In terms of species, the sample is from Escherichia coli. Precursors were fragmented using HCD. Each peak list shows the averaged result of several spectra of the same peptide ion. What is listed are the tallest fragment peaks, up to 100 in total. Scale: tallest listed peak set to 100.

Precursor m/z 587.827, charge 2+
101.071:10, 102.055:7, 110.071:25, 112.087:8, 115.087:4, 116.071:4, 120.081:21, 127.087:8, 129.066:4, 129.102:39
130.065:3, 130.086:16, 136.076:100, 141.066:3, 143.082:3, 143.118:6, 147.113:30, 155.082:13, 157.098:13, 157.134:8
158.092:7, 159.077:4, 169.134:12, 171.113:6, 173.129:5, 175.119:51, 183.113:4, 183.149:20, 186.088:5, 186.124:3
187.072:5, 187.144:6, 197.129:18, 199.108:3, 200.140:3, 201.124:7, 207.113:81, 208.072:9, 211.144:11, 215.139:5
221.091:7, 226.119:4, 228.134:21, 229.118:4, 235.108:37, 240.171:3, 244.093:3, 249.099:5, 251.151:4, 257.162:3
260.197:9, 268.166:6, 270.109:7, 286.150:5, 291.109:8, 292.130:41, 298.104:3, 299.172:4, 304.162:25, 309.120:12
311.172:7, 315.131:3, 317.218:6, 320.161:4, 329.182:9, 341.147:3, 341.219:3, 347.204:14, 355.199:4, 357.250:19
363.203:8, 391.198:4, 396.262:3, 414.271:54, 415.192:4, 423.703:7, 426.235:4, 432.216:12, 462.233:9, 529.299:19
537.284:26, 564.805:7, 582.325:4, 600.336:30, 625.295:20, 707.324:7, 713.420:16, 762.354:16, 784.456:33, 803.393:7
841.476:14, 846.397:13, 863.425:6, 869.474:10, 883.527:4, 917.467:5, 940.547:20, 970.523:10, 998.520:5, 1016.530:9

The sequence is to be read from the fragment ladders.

Converting the precursor at m/z 587.827 (2+) to neutral mass gives 1173.639 Da.

y series | from C-terminus | start H2O + H+ (19.018):
y1 147.113: +128.095 = K
y2 260.197: +113.084 = L/I
y3 357.250: +97.053 = P
y4 414.271: +57.021 = G
y5 529.299: +115.028 = D
y6 600.336: +71.037 = A
y7 713.420: +113.084 = L/I
y8 784.456: +71.036 = A
y9 883.527: +99.071 = V
y10 940.547: +57.020 = G
Difference between MH+ and the last y ion: 234.10 = possibly A + Y, or F + S, or H + P (order not shown)

The b series goes from the N-terminus, and its starting value is a proton (1.007):
b2 235.108: +234.101 = possibly A + Y, or F + S, or H + P (order not shown)
b3 292.130: +57.022 = G
b4 391.198: +99.068 = V
b5 462.233: +71.035 = A

The steps fix <234.101>GVALADGPLK, where a mass stands for residues that they leave open. I and L are not distinguished.

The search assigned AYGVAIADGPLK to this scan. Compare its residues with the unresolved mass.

234.101: AY, 234.100 by calculation
Whole peptide: calculated 1173.639 Da, measured 1173.639.

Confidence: near certain, 99%
Assignments: y1 (147.113) | y2 (260.197) | y3 (357.250) | y4 (414.271) | y5 (529.299) | y6 (600.336) | y7 (713.420) | y8 (784.456) | y9 (883.527) | y10 (940.547) | b2 (235.108) | b3 (292.130) | b4 (391.198) | b5 (462.233) | y1-H2O (129.102) | y1-NH3 (130.086) | y4-H2O (396.262) | y6-H2O (582.325) | a2 (207.113) | a4 (363.203) | internal-GP-CO (127.087) | internal-VA-CO (143.118) | internal-GP (155.082) | internal-GV (157.098) | internal-AD-CO (159.077) | internal-VA (171.113) | internal-PL-CO (183.149) | internal-AD (187.072) | internal-PL (211.144) | internal-YG (221.091) | internal-GVA (228.134) | internal-ADG (244.093) | internal-GPL (268.166) | internal-DGP (270.109) | internal-YGV (320.161) | internal-ADGP (341.147) | internal-GVAI (341.219) | Imm-Y (136.076)